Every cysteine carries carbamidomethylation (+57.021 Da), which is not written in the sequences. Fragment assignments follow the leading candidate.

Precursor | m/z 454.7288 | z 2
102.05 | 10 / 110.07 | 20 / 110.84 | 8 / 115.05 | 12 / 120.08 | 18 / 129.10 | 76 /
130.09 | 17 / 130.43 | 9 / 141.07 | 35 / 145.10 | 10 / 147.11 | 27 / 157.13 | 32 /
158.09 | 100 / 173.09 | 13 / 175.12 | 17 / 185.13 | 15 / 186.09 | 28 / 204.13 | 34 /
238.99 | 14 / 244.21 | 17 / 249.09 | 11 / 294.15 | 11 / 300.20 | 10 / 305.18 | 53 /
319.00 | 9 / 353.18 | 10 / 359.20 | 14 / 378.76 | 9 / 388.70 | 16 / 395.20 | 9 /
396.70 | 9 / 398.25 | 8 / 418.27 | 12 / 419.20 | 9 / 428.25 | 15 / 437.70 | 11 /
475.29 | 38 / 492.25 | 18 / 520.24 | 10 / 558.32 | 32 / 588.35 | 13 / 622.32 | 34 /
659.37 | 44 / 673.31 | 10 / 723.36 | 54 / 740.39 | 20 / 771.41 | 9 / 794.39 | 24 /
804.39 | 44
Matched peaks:
- y1+ +K, 147.11
- y2+ +G, 204.13
- y3+ +T, 305.18
- y4+ +I, 418.27
- y5+ +G, 475.29
- y6+ +M[+15.9949], 622.32
- b2+ +NA, 186.09
- y1-H2O+, 129.10
- y1-NH3+, 130.09
- y6-CH4SO+, 558.32
- y7-CH4SO+, 659.37
- y7-H2O++, 353.18
- y8-H2O++, 388.70
- a2+, 158.09
- AT-CO internal, 145.10
- AT internal, 173.09
- TM[+15.9949] internal, 249.09
ID: NATM[+15.9949]GITGK
Estimated confidence: very high
Modifications: oxidation on M4
Calculated mass: 907.4433 Da
Backbone bonds with an ion: 7 of 8
Protein match: adenylyl-sulfate kinase (EHI_179080, C4LUW9)
Species: Entamoeba histolytica
Precursor neutral mass: 907.443 Da
Order taken from the database: N1-A2

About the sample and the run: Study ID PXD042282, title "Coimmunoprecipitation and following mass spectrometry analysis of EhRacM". The sample derives from Entamoeba histolytica HM-1:IMSS. Sample details: strain: HM-1:IMSS; material: trophozoites; genotype: HA-EhRacM overexpression; treatment: DSP crosslinking; medium: BIS medium; extract: anti-HA co-immunoprecipitation eluate. Digestion protease: trypsin. MS/MS acquired on Orbitrap Fusion Lumos.